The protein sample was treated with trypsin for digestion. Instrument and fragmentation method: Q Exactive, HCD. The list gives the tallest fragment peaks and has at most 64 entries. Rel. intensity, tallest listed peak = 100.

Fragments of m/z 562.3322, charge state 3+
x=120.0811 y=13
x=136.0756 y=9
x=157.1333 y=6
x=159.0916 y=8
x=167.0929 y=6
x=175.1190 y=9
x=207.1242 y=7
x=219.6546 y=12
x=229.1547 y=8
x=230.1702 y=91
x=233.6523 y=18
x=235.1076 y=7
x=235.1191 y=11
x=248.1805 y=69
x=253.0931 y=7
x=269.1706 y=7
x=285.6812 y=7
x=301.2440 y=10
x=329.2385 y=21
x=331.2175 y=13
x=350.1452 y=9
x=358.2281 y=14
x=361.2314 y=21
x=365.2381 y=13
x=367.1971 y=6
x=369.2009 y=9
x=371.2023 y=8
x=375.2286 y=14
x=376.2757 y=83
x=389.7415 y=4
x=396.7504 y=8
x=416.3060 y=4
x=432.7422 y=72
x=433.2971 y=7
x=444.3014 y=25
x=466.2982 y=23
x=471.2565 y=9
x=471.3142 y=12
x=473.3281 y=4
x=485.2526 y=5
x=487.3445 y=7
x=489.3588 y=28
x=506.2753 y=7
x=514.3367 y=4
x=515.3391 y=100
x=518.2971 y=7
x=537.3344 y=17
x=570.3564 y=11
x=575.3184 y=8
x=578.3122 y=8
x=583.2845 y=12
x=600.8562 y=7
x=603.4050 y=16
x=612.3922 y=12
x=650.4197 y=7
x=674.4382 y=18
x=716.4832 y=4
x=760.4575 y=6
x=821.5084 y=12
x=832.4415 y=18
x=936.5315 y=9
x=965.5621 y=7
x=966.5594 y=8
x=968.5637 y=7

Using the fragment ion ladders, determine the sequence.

The neutral mass is 1683.975 Da for the 3+ precursor at m/z 562.3322.

y ions, from the C-terminus, starting at water plus a proton (19.018):
y1 376.2757: +357.2579 = K(+229.16)
y2 489.3588: +113.0831 = L/I
y3 603.4050: +114.0462 = N
y4 674.4382: +71.0332 = A
y5 821.5084: +147.0702 = F
y6 936.5315: +115.0231 = D
How far from the last y ion to MH+? 748.45 = an unassigned stretch

b series, reading in from the N-terminus, initial value a proton (1.007):
b1 331.2175: +330.2102 = T with the terminal +229.16
b2 444.3014: +113.0839 = L/I
b3 515.3391: +71.0377 = A
b4 612.3922: +97.0531 = P

From b 612.3922, y 936.5315 and the neutral mass: 137.07 = H

Result: (tmt)-TLAPHDFANIK(tmt), 1683.971 Da (calculated). The masses do not tell L from I, so that choice is not read from the ladders.

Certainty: 0.99
Identified fragments: 120.0811 [Imm-F], 207.1242 [internal PH-CO], 230.1702 [whole tag], 235.1191 [internal PH], 253.0931 [internal HD], 331.2175 [b1], 350.1452 [internal PHD], 375.2286 [b5²⁺], 376.2757 [y1], 416.3060 [a2], 432.7422 [b6²⁺], 444.3014 [b2], 487.3445 [a3], 489.3588 [y2], 506.2753 [b7²⁺], 515.3391 [b3], 603.4050 [y3], 612.3922 [b4], 674.4382 [y4], 821.5084 [y5], 936.5315 [y6]